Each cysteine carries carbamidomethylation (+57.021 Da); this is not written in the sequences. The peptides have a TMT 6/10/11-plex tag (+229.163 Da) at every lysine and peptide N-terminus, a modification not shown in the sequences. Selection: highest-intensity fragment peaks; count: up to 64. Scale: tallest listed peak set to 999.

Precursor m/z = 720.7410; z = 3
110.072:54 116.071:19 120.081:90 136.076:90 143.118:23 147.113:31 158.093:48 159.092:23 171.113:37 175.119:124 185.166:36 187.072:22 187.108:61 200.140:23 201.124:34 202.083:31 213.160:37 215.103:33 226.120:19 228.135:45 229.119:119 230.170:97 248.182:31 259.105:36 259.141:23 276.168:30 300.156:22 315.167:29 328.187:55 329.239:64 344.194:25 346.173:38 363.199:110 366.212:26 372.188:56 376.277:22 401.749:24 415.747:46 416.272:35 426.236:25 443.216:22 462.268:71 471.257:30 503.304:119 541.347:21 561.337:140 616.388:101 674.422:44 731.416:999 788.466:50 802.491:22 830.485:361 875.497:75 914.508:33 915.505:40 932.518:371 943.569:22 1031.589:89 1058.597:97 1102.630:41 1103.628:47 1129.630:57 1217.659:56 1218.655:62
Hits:
1) VSSIDVLDAVGSNIVVSTR (99%)
Modifications: only the fixed ones | Elemental formula: C90[13C]4H163N24[15N]O32 | Calculated mass: 2159.2001 Da | Intensity explained: 87% | Cleavages seen: 18 of 18 | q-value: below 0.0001 | Order not shown by the fragments: none
Interpreted peaks: 143.12 int AV-CO | 158.09 y1-NH3+ | 171.11 int AV | 175.12 y1+ | 185.17 int VL-CO | 187.07 int DA | 187.11 int VS | 200.14 int NI-CO | 201.12 int SI | 202.08 int SN | 213.16 int VL | 215.10 int DV | 228.14 int NI | 229.12 int ID | 230.17 tag ion | 259.11 int GSN | 259.14 y2-NH3+ | 276.17 y2+ | 300.16 int LDA | 315.17 int SNI | 328.19 int IDV | 329.24 b1+ | 346.17 y3-NH3+ | 363.20 y3+ | 372.19 int GSNI | 416.27 b2+ | 443.22 int DVLD | 462.27 y4+ | 503.30 b3+ | 561.34 y5+ | 616.39 b4+ | 674.42 y6+ | 731.42 b5+ | 788.47 y7+ | 802.49 a6+ | 830.49 b6+ | 875.50 y8+ | 914.51 y9-H2O+ | 932.52 y9+ | 943.57 b7+ | 1031.59 y10+ | 1058.60 b8+ | 1102.63 y11+ | 1103.63 y11+ isotope | 1129.63 b9+ | 1217.66 y12+ | 1218.66 y12+ isotope

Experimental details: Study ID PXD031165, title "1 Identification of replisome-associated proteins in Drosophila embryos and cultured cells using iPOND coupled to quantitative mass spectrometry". Sample: Drosophila melanogaster. Sample details: extract: iPOND streptavidin pull-down of EdU-labelled nascent chromatin; multiplexed conditions: EdU pulse and thymidine chase replicates. The proteins were cleaved with trypsin. Fragmentation mode: HCD.